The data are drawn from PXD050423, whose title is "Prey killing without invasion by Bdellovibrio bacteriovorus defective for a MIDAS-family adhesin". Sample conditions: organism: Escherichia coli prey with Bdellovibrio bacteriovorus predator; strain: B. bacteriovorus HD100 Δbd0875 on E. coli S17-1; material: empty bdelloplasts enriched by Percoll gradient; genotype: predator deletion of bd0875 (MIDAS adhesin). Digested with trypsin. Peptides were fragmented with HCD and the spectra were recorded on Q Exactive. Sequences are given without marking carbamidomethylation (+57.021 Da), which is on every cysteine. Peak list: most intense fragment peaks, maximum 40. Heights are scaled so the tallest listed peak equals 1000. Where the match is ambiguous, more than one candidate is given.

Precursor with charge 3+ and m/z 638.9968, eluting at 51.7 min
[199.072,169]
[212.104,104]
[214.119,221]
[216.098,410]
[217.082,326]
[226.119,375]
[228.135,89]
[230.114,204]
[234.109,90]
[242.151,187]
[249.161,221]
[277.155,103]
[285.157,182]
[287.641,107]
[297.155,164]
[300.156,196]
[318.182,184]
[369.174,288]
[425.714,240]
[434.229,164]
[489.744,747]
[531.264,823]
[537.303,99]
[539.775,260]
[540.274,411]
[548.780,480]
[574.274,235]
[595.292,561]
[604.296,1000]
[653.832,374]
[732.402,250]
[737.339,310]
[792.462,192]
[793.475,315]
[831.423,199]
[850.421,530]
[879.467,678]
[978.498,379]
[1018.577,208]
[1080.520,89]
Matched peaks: int QT-H2O 212.10 | y2-H2O 216.10 | y2-NH3 217.08 | int QV 228.14 | int QT 230.11 | y2 234.11 | int LQ 242.15 | int YL-CO 249.16 | int YL 277.16 | b5²⁺ 287.64 | b6²⁺ 369.17 | b7²⁺ 425.71 | b8²⁺ 489.74 | b9-H2O²⁺ 531.26 | b9²⁺ 540.27 | b5 574.27 | b10-H2O²⁺ 595.29 | b10²⁺ 604.30 | b11²⁺ 653.83 | b6 737.34 | b7 850.42
Sequences that fit:
  HGLHEYLQTQVVYLQS | 0.99
Formula: C87H131N23O26 | Calculated monoisotopic mass: 1913.9636 Da | Precursor mass error: +2.6 ppm | Explained intensity: 61% | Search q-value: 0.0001 | Precursor neutral mass: 1913.969 Da